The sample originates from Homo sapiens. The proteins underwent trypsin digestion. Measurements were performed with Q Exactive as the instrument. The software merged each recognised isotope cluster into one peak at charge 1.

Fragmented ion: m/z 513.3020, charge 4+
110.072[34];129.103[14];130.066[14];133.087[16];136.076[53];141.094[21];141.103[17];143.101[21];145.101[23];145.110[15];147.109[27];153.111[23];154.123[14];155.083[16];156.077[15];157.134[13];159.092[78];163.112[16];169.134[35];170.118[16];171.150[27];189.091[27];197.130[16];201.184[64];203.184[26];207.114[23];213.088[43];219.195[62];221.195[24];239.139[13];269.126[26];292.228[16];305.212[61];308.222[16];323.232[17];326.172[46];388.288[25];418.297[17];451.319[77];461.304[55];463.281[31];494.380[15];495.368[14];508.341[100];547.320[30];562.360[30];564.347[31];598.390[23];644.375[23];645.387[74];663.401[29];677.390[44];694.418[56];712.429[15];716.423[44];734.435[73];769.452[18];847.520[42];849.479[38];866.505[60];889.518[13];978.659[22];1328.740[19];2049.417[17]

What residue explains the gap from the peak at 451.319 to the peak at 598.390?
Gap 147.071: phenylalanine (F), residue mass 147.068.

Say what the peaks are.
305.21: whole tag | 451.32: y1+ | 547.32: b2-NH3+ | 564.35: b2+ | 598.39: y2+ | 644.38: b3-NH3+ | 694.42: y3-H2O+ | 712.43: y3+ | 769.45: y4+ | 849.48: y5-NH3+ | 866.51: y5+

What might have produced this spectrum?
MK[iTRAQ8plex]PVPDLVPGNFK[iTRAQ8plex]
Probability: 99%
Lower-ranked matches: nothing close

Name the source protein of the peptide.
Fibrinogen alpha chain (FGA, P02671), residues 226 to 238.

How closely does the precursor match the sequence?
Since the calculated m/z is 513.3049, the error works out to -5.7 ppm.

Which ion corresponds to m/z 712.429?
The ion y3+ gives the peak at m/z 712.429; it corresponds to the last 3 residues (NFK), charge 1+.